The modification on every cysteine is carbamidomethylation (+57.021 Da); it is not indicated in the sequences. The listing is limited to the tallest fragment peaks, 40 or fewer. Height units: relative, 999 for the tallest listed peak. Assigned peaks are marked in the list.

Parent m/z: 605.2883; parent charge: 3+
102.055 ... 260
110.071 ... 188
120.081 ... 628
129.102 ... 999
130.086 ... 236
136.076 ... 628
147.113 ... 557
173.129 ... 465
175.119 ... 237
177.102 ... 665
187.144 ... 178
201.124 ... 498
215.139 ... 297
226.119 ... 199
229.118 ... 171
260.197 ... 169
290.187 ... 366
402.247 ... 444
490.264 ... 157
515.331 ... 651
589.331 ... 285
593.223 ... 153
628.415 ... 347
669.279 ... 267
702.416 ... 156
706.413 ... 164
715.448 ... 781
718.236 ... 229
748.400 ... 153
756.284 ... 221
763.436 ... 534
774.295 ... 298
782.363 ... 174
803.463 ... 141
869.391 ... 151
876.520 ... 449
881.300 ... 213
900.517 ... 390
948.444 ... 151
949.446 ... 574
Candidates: unassigned

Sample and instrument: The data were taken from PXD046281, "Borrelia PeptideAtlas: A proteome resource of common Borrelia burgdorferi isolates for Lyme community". Origin (species): Borreliella burgdorferi. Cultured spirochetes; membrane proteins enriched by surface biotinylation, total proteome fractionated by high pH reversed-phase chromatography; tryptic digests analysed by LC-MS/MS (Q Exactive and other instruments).